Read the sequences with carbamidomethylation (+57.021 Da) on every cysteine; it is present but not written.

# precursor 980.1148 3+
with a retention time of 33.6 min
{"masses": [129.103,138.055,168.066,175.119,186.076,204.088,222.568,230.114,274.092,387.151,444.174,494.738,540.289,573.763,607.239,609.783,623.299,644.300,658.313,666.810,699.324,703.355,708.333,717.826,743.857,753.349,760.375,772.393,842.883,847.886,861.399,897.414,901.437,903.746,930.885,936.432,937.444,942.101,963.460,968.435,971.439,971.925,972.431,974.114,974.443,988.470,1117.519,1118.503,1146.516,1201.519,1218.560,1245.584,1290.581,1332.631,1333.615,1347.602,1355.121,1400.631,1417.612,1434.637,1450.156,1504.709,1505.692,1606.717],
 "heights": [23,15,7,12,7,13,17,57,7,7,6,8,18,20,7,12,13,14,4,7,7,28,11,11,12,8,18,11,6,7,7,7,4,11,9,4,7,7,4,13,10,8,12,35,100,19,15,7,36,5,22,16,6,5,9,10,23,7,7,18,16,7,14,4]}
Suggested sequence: RTGGPAYGPSSDVSTASETESEKREEPN (99%)
Modified residues: none; Theoretical neutral mass: 2937.3224 Da; Mass error: +0.1 ppm; From protein: RNA-binding protein FXR2 (FXR2, P51116); Measured neutral mass: 2937.323 Da; Order not fixed by the main ion series: R1-A6, P9-D12, R24-E25, P27-N28
Fragment annotation:
y2 230.114
y5 644.300
y6 772.393
y7 901.437
y8 988.470
y8++ 494.738
y9 1117.519
y10 1218.560
y10++ 609.783
y11 1347.602
y12 1434.637
y12++ 717.826
y13 1505.692
y13++ 753.349
y14 1606.717
y21++ 1118.503
b6 540.289
b7 703.355
b8 760.375
b12 1146.516
b12++ 573.763
b13 1245.584
b13++ 623.299
b14 1332.631
b14++ 666.810
b16 1504.709
b25++ 1290.581
b26++ 1355.121
y8-NH3 971.439
y10-NH3 1201.519
y12-NH3 1417.612
b15-H2O++ 708.333
b16-H2O++ 743.857
precursor-H2O+++ 974.114
precursor-NH3+++ 974.443
internal-PSSD 387.151

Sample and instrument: Species of origin: Homo sapiens. The sample: material: bladder tissue; method: LC-MS/MS, Q Exactive HF. Method used for fragmentation: HCD.